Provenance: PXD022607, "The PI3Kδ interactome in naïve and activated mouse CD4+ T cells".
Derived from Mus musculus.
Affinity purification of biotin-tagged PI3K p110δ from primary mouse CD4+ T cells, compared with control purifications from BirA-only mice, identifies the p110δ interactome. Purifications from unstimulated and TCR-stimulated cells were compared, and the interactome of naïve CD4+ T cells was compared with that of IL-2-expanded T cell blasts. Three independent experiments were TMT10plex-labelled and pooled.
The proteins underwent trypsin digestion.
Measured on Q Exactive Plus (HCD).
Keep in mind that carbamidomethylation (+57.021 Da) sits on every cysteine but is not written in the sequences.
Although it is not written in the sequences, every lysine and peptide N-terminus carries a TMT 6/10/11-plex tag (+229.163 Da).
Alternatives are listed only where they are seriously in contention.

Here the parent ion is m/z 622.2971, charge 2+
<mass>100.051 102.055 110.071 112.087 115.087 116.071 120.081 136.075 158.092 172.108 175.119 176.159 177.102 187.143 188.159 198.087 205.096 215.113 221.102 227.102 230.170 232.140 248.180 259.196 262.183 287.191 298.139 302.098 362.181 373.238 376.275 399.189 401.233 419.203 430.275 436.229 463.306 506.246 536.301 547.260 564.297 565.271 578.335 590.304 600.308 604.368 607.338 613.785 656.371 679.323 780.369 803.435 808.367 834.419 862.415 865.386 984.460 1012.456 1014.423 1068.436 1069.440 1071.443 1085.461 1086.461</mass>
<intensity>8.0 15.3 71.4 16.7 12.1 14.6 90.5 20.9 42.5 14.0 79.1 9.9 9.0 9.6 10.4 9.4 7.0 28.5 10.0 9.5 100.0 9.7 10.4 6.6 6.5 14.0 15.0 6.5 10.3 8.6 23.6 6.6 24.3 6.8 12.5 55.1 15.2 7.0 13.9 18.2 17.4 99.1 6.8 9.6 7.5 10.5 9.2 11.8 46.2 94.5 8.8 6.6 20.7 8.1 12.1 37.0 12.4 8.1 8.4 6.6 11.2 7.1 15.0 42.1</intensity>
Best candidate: GNYDEGFGR (prob. 99%)
PTMs: only the fixed ones
Molecular formula: C51[13C]4H79N14[15N]O18
Matched intensity: 65%
Bond coverage: 8 of 8
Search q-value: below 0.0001
Species: Mus musculus
Measured neutral mass: 1242.580 Da
Stretches of unproven order: none
Peak labels: 175.12 -> y1+, 232.14 -> y2+, 436.23 -> y4+, 565.27 -> y5+, 287.19 -> b1+, 401.23 -> b2+, 564.30 -> b3+, 679.32 -> b4+, 808.37 -> b5+, 865.39 -> b6+, 1012.46 -> b7+, 158.09 -> y1-NH3+, 215.11 -> y2-NH3+, 362.18 -> y3-NH3+, 419.20 -> y4-NH3+, 547.26 -> y5-H2O+, 259.20 -> a1+, 373.24 -> a2+, 536.30 -> a3+, 780.37 -> a5+, 984.46 -> a7+, 613.79 -> parent-NH3++, 177.10 -> GF-CO internal, 205.10 -> GF internal, 302.10 -> DEG internal, 102.06 -> imm. E, 112.09 -> imm. R-NH3, 120.08 -> imm. F, 136.08 -> imm. Y, 230.17 -> cleaved tag